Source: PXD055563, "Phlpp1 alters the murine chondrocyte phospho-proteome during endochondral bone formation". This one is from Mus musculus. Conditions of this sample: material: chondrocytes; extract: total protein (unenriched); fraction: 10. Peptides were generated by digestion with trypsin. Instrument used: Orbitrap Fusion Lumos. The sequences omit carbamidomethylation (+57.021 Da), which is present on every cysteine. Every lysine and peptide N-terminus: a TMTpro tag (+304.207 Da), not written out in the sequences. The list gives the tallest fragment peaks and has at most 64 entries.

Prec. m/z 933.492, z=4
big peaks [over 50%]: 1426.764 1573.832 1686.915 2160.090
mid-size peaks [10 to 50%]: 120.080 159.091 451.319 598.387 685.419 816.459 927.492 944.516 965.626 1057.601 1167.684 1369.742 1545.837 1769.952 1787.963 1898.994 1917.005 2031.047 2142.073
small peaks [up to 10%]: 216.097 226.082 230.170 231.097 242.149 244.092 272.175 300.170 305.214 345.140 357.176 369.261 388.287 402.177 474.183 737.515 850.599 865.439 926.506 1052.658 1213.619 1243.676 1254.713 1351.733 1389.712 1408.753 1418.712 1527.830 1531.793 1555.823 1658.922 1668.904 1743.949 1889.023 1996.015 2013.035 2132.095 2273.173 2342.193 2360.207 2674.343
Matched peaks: 120.08 [Imm-F], 159.09 [Imm-W], 216.10 [int(SQ)], 226.08 [int(EN-H2O)], 231.10 [int(TE)], 242.15 [int(IQ)], 244.09 [int(EN)], 272.18 [int(WI-CO)], 300.17 [int(WI)], 305.21 [cleaved tag], 345.14 [int(TEN)], 357.18 [int(NEL)], 369.26 [b1++], 402.18 [int(SQW)], 451.32 [y1], 474.18 [int(TENE)], 598.39 [y2], 685.42 [y3], 737.52 [b1], 816.46 [y4], 850.60 [b2], 926.51 [y5-H2O], 927.49 [y5-NH3], 944.52 [y5], 965.63 [b3], 1052.66 [b4], 1057.60 [y6], 1167.68 [b5], 1243.68 [y7], 1254.71 [b6], 1351.73 [b7-H2O], 1369.74 [b7], 1408.75 [b8-H2O], 1426.76 [b8], 1545.84 [a9], 1555.82 [b9-H2O], 1573.83 [b9], 1658.92 [a10], 1668.90 [b10-H2O], 1686.92 [b10], 1769.95 [b11-H2O], 1787.96 [b11], 1898.99 [b12-H2O], 1917.01 [b12], 2013.04 [b13-H2O], 2031.05 [b13], 2132.10 [a14], 2142.07 [b14-H2O], 2160.09 [b14], 2273.17 [b15], 2342.19 [b16-H2O], 2360.21 [b16], 2674.34 [b18]
Peptide: KIDSDSDGFLTENELSQWIQMSFK (99%)
PTMs: only the fixed ones
Formula: C148[13C]21H263N33[15N]6O52S
Cleavages seen: 23 of 23
Protein: Reticulocalbin-2 (Rcn2, Q8BP92)
Position in protein: 75-98
Taxon: Mus musculus
Measured neutral mass: 3729.939 Da